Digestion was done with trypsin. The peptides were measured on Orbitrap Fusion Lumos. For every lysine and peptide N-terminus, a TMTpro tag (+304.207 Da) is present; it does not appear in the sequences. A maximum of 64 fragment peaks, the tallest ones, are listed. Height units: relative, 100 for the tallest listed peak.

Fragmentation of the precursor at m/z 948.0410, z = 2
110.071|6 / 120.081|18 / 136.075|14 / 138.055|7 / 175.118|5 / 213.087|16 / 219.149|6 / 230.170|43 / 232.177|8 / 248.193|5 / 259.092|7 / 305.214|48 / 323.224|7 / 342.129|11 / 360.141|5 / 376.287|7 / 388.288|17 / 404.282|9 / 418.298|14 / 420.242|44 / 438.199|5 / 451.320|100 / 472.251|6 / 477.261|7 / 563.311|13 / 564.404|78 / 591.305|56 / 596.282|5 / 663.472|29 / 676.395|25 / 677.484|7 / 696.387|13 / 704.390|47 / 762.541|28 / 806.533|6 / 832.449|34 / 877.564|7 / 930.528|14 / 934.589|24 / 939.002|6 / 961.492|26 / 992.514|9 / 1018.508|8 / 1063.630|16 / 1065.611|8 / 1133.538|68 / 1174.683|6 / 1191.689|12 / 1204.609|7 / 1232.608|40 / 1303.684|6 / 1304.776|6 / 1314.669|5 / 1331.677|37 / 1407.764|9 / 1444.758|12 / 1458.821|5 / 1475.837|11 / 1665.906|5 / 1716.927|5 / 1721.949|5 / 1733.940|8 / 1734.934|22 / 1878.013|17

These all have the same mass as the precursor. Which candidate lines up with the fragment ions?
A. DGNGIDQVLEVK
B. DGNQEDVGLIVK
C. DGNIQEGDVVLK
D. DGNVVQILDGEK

C
Matched b and y ions per candidate: 7 for A, 9 for B, 21 for C and 7 for D.

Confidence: 0.99
Matched peaks: whole tag = 305.214 | b1 = 420.242 | y1 = 451.320 | b2 = 477.261 | a3 = 563.311 | y2 = 564.404 | b3 = 591.305 | y3 = 663.472 | a4 = 676.395 | b4 = 704.390 | y4 = 762.541 | b5 = 832.449 | y5 = 877.564 | y6 = 934.589 | b6 = 961.492 | b7 = 1018.508 | y7 = 1063.630 | b8 = 1133.538 | y8 = 1191.689 | a9 = 1204.609 | b9 = 1232.608 | a10 = 1303.684 | y9 = 1304.776 | b10 = 1331.677 | b11 = 1444.758 | y11-NH3 = 1458.821 | y11 = 1475.837